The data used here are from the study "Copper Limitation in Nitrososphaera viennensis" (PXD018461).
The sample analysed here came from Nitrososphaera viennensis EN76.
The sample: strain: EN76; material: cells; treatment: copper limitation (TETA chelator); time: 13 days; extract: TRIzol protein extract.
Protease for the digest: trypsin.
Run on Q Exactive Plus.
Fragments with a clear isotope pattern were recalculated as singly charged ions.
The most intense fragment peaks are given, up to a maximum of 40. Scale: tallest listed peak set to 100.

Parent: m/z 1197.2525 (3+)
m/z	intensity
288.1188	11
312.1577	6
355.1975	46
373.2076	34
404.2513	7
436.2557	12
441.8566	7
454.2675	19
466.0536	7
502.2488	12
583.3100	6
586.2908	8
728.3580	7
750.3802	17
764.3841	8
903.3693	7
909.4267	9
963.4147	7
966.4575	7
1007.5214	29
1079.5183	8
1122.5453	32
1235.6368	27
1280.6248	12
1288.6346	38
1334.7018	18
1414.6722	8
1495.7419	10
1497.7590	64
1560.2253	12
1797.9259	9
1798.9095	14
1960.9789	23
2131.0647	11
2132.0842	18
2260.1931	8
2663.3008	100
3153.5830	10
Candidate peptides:
#1 VATTVEYYSPYGQGLYSNVYVLDKESMQTVGK (good)
Modifications: none
Chemical formula: C162H245N37O53S
Matched intensity: 75%
Cleavages seen: 14 of 31
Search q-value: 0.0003
Protein: Beta propeller domain containing protein (NVIE_002220, A0A060HML7)
Peak annotations:
ion	m/z
b4-H2O	355.1975
b4	373.2076
y4	404.2513
b5-H2O	454.2675
b6-H2O	583.3100
y7	750.3802
b7	764.3841
b8-H2O	909.4267
y9	1007.5214
y10	1122.5453
y11	1235.6368
y23++	1288.6346
y12	1334.7018
y13	1497.7590
y16	1797.9259
y17	1960.9789
y19	2131.0647
y19 isotope	2132.0842
y24	2663.3008